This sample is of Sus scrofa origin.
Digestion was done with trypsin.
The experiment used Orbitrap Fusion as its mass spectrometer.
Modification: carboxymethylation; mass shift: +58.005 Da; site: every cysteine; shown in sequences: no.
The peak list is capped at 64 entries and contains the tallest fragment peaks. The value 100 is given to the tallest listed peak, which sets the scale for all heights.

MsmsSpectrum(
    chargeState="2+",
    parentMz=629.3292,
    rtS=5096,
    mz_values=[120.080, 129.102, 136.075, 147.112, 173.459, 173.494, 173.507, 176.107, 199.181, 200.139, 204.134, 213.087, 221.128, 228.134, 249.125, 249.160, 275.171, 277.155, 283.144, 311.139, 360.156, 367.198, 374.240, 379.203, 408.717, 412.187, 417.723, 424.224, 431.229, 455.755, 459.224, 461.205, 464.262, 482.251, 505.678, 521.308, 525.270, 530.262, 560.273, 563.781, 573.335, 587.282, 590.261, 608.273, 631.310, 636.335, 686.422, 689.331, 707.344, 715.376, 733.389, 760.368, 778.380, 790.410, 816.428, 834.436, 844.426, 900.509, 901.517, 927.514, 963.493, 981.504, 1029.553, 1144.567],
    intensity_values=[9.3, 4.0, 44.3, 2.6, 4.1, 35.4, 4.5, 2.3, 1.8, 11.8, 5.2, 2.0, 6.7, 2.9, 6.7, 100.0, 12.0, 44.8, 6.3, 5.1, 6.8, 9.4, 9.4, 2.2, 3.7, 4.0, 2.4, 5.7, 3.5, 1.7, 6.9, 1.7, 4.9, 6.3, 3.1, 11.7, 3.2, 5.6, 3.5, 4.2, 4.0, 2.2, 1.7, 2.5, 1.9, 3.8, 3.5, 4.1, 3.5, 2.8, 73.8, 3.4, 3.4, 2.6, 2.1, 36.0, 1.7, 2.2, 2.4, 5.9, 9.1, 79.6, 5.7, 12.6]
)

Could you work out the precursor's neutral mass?
The value is 1256.644 Da, the product of (m/z − 1.00728) and 2.

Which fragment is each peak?
120.080 (immonium F); 129.102 (y(1)-H2O); 136.075 (immonium Y); 147.112 (y(1)); 204.134 (y(2)); 213.087 (internal PD); 221.128 (internal FT-CO); 228.134 (internal VAG); 249.125 (internal FT); 249.160 (a(2)); 275.171 (y(3)); 277.155 (b(2)); 283.144 (internal YF-CO); 311.139 (internal YF); 360.156 (internal PDF); 367.198 (y(7)^2+); 374.240 (y(4)); 408.717 (y(8)-H2O^2+); 412.187 (internal YFT); 417.723 (y(8)^2+); 424.224 (b(3)); 459.224 (internal PDFV); 461.205 (internal FTPD); 482.251 (y(9)-H2O^2+); 521.308 (y(5)); 525.270 (b(4)); 530.262 (internal PDFVA); 563.781 (y(10)-H2O^2+); 587.282 (internal PDFVAG); 636.335 (y(6)); 715.376 (y(7)-H2O); 733.389 (y(7)); 816.428 (y(8)-H2O); 834.436 (y(8)); 963.493 (y(9)-H2O); 981.504 (y(9)); 1144.567 (y(10))

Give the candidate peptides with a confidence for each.
IYFTPDFVAGK
Estimated confidence: firm
Other possibilities: none in contention

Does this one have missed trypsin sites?
None present.